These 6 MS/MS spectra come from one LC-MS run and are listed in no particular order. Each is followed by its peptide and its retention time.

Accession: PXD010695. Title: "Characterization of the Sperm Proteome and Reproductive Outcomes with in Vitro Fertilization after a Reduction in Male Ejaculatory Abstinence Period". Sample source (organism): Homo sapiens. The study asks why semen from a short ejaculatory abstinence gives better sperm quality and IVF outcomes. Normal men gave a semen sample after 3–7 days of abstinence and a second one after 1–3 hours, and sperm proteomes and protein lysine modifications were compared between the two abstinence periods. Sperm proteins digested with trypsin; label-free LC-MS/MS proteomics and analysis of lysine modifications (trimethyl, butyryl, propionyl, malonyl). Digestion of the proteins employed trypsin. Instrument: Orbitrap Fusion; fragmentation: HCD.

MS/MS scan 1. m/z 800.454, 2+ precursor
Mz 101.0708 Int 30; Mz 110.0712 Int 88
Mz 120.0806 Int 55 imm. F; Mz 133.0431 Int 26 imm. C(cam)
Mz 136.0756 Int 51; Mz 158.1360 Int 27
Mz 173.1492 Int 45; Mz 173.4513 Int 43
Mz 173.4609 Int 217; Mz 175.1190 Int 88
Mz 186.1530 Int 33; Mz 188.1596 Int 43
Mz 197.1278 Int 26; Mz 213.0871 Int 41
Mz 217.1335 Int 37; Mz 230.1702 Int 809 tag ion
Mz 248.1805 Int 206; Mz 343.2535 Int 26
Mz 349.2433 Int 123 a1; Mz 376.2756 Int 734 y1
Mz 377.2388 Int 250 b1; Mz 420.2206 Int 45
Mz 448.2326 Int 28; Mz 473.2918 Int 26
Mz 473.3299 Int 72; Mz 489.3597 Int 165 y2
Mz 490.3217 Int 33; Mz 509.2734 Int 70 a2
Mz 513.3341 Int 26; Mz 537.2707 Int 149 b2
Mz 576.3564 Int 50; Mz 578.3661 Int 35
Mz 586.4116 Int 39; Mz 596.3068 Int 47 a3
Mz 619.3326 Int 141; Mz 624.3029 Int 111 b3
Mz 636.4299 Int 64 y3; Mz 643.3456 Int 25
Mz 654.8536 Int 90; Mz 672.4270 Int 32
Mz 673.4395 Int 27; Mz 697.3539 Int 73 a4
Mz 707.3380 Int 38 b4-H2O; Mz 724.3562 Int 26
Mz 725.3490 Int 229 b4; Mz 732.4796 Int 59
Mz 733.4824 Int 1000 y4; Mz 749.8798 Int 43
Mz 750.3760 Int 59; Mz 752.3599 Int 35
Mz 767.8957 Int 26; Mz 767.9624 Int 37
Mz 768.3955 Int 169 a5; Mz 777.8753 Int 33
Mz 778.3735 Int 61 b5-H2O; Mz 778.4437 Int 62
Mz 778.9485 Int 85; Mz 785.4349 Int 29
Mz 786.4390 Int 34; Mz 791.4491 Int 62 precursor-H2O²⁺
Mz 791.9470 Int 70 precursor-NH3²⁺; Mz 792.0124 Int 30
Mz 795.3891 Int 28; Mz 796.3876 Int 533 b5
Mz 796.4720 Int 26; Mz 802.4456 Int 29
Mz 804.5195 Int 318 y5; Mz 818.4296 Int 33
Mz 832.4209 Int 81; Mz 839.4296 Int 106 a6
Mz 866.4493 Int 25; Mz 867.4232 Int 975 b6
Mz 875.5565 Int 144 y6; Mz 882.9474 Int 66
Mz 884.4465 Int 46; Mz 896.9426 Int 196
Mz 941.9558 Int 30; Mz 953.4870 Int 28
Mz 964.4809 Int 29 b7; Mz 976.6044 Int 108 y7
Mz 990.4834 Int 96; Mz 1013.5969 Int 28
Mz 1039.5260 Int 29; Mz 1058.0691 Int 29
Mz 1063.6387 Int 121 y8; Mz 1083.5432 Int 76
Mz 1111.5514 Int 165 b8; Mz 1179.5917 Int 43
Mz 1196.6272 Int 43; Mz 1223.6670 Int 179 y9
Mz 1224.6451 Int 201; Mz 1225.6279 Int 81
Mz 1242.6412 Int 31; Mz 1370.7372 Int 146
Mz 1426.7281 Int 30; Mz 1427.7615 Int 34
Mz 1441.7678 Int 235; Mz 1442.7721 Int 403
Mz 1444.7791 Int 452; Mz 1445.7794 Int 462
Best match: [TMT6plex]-FC[Carbamidomethyl]STAAPFIK[TMT6plex]
Reliability: firm
tR = 27.7 min

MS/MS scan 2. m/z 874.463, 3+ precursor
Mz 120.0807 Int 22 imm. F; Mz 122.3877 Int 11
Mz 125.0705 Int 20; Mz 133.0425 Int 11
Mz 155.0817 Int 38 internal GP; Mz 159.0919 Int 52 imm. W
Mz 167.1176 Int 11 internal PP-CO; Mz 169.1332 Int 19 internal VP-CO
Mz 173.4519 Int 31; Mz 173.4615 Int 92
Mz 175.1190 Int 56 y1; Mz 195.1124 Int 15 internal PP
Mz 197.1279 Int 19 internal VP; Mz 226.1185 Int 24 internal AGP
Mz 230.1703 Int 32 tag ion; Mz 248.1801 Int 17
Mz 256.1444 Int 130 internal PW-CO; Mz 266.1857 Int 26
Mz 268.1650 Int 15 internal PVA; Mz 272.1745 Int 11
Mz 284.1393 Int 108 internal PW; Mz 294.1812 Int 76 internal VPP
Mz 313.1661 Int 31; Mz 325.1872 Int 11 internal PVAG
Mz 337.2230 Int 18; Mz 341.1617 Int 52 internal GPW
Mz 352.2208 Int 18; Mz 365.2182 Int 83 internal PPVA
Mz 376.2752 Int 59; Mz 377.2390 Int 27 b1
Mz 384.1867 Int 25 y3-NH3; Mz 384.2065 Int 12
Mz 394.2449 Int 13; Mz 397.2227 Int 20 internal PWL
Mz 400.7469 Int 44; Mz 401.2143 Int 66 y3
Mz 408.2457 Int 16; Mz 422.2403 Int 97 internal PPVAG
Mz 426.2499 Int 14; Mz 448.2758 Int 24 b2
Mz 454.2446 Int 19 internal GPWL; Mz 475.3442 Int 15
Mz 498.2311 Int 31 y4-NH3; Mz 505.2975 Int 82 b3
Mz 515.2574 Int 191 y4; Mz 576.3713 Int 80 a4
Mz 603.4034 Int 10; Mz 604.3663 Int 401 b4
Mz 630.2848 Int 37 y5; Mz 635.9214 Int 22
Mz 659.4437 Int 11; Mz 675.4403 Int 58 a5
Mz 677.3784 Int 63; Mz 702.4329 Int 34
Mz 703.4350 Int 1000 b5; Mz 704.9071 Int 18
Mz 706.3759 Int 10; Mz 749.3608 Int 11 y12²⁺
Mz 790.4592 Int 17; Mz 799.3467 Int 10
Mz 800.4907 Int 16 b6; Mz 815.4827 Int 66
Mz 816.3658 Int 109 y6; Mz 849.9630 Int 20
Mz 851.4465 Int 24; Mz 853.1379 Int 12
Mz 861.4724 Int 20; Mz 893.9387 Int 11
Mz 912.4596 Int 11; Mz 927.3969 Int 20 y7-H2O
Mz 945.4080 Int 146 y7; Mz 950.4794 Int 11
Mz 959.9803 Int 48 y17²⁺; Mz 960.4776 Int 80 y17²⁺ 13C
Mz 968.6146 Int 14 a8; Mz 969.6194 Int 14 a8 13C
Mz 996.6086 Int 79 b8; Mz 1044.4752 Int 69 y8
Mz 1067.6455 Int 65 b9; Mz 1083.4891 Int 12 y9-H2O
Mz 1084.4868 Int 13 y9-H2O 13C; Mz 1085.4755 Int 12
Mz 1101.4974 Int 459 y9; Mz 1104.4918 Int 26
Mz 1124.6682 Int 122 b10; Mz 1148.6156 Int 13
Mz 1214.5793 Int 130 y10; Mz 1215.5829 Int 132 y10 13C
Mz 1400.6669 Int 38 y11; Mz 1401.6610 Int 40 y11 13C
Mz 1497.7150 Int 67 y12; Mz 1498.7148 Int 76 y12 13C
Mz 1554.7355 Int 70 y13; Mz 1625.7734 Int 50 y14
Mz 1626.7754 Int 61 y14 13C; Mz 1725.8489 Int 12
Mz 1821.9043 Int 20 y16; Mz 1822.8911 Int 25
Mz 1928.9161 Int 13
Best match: [TMT6plex]-FAGVVPPVAGPWLGVEWDNPER
Reliability: firm
tR = 36.0 min

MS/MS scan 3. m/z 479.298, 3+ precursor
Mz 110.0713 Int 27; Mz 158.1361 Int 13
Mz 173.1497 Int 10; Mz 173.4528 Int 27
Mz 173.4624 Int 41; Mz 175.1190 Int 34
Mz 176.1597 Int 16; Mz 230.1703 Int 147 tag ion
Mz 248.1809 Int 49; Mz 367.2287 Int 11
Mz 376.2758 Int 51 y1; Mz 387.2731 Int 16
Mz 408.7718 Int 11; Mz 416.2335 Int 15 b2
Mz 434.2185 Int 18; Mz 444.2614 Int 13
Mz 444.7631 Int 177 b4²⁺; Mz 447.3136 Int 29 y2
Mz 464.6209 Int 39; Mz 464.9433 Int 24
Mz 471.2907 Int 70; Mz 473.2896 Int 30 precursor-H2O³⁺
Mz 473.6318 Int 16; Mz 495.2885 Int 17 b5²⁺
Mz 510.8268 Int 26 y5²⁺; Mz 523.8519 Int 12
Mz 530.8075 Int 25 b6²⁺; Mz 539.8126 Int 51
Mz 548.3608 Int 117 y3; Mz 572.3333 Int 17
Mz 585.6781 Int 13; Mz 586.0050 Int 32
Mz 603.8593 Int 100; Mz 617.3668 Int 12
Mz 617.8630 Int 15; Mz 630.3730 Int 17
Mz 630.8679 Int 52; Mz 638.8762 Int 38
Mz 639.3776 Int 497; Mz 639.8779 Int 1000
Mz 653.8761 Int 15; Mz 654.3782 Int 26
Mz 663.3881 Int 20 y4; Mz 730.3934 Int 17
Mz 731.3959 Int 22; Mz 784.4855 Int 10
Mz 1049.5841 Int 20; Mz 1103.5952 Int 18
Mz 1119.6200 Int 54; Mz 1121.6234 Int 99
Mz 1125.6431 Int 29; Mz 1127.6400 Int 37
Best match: [TMT6plex]-GEK[TMT6plex]DTAK[TMT6plex]
Reliability: firm
tR = 10.8 min

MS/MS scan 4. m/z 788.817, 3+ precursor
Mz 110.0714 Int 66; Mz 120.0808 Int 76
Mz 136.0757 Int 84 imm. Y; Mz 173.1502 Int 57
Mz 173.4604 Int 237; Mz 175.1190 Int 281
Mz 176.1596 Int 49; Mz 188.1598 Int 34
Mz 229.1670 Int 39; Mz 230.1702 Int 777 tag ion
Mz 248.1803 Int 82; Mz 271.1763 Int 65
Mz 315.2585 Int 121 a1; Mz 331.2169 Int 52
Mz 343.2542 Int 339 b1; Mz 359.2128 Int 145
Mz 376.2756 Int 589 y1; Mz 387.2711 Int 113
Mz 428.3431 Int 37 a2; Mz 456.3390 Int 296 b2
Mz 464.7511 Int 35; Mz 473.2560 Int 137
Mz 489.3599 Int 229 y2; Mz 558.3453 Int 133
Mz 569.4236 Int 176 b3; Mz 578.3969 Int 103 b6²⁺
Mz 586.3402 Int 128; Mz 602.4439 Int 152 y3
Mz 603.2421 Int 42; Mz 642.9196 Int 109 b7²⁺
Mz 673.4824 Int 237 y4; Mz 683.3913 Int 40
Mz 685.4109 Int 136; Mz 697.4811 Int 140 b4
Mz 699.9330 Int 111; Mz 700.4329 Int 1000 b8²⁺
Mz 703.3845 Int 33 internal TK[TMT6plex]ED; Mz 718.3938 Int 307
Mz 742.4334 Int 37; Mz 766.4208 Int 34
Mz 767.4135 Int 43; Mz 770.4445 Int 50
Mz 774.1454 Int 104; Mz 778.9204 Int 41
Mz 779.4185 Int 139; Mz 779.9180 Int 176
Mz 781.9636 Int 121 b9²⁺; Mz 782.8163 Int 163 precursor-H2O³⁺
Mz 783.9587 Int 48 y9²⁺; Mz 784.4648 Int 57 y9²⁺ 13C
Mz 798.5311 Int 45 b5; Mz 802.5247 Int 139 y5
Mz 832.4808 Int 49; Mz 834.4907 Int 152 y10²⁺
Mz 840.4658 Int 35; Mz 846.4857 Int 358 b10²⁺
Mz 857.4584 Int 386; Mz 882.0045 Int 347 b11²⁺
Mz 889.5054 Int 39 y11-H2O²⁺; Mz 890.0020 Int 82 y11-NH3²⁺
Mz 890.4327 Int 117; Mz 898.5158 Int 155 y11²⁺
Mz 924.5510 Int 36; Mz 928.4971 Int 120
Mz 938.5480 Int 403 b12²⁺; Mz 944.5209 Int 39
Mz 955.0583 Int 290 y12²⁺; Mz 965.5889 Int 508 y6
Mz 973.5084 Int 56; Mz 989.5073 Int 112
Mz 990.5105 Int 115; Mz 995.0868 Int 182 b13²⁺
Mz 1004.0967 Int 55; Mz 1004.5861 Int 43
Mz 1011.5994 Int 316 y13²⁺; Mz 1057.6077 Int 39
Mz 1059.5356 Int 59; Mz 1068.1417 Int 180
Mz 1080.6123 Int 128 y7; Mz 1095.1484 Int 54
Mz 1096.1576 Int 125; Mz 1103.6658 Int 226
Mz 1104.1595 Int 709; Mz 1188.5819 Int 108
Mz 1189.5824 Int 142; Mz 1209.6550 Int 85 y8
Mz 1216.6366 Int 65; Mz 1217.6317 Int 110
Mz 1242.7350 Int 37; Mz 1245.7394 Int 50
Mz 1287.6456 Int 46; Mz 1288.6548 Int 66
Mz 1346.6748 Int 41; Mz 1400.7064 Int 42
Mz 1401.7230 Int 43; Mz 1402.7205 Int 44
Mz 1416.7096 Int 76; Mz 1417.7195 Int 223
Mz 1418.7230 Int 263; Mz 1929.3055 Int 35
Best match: [TMT6plex]-LLLQTK[TMT6plex]EDYEALIK[TMT6plex]
Reliability: firm
Another precursor seems to contribute: [TMT6plex]-ENIVGDAMEVLR [z=2] - y1 175.1190, y3 387.2711, b2 473.2560, b3 586.3402, b4 685.4109, y6 718.3938, b5 742.4334, b6 857.4584, b7 928.4971, y9 989.5073, b8 1059.5356, b9 1188.5819, y11 1216.6366, b10 1287.6456
tR = 32.9 min

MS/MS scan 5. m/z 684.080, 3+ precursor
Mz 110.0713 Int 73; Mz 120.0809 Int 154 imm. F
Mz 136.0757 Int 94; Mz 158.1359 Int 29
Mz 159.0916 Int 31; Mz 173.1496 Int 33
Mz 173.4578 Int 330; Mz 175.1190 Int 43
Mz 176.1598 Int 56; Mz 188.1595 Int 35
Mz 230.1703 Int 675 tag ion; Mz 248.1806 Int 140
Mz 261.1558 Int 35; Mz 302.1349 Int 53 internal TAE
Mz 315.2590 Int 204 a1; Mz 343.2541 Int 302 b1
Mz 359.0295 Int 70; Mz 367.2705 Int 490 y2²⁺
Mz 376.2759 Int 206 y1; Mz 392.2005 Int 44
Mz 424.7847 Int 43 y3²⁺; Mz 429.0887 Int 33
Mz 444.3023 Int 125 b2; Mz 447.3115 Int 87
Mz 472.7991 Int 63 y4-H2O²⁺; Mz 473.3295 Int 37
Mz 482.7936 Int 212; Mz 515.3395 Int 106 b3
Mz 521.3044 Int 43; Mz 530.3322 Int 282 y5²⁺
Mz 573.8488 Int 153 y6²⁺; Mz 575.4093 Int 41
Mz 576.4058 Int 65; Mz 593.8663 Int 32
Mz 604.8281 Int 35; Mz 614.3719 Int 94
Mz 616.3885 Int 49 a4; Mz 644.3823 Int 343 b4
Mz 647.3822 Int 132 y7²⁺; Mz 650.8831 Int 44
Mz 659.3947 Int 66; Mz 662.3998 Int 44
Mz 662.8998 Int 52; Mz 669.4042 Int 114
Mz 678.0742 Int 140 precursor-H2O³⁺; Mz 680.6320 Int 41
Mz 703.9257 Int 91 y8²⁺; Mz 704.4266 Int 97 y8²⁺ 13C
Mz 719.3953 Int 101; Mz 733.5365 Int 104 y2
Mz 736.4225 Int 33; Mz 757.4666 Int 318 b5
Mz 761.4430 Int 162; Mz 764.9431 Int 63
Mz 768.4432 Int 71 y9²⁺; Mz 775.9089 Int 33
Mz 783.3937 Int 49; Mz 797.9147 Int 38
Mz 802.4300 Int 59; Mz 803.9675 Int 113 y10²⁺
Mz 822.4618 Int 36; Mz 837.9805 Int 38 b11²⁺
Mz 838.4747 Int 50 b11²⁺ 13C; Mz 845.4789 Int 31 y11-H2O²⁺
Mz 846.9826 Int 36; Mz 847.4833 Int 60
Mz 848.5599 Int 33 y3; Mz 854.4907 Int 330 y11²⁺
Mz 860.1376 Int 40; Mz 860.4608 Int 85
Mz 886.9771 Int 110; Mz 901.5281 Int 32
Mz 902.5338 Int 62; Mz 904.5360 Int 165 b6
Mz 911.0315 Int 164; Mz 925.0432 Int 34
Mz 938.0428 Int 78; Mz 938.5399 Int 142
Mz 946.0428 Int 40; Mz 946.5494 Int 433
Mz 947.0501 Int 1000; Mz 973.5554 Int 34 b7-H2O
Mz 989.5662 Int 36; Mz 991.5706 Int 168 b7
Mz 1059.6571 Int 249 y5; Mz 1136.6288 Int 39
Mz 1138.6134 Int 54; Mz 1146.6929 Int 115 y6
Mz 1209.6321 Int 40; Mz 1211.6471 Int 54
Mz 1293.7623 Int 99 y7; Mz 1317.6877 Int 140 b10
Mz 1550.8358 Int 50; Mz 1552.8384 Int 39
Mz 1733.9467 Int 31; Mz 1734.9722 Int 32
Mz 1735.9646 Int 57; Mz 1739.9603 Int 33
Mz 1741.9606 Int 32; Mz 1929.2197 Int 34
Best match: [TMT6plex]-ITAEIFSPNDK[TMT6plex]K[TMT6plex]
Reliability: firm
tR = 25.2 min

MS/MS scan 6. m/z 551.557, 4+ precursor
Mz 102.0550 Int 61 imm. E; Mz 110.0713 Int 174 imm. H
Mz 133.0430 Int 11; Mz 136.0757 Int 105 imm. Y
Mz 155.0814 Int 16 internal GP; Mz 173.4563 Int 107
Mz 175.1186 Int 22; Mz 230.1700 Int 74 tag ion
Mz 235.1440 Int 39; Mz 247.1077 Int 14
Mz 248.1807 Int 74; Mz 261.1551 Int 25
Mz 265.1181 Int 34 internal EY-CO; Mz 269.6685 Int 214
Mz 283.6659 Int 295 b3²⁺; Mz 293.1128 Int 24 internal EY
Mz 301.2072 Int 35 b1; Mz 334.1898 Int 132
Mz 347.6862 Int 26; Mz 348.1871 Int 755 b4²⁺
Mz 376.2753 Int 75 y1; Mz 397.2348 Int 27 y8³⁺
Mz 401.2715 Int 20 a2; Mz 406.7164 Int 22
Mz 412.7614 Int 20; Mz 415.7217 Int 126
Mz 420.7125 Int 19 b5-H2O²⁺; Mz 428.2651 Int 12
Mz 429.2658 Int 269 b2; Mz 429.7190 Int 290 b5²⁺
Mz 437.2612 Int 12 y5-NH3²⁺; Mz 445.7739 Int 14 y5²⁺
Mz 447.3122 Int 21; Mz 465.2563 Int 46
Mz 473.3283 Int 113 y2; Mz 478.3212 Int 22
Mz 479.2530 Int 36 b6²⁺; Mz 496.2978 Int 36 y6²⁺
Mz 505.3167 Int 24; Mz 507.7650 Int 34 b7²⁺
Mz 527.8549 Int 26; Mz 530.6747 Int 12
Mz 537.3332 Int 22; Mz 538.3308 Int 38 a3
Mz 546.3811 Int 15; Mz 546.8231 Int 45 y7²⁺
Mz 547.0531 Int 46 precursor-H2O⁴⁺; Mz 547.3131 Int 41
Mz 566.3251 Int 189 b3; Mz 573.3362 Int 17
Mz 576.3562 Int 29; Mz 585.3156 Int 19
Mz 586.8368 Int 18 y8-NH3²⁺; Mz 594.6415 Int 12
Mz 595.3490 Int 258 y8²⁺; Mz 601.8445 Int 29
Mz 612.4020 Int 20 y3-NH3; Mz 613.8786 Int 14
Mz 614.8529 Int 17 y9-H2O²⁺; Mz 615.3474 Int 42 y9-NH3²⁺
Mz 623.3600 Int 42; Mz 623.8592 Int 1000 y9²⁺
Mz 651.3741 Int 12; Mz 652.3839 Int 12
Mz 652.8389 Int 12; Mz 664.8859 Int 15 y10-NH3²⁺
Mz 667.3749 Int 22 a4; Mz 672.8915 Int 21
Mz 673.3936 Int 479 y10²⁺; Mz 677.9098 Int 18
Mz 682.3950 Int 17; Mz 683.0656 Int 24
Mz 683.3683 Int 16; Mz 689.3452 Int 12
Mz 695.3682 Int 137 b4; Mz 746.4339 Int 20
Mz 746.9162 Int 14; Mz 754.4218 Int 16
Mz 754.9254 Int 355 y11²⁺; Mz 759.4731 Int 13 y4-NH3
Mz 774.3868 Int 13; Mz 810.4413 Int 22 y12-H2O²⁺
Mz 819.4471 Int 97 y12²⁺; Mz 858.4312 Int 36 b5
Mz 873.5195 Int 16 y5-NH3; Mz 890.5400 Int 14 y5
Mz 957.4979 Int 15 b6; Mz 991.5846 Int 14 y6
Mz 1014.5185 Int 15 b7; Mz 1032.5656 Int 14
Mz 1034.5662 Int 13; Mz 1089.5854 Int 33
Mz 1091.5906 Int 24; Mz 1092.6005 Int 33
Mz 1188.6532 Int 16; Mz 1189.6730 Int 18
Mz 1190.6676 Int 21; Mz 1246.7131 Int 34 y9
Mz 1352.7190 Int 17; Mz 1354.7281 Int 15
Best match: [TMT6plex]-AQHEYVGPTTNFRPK[TMT6plex]
Reliability: firm
tR = 17.2 min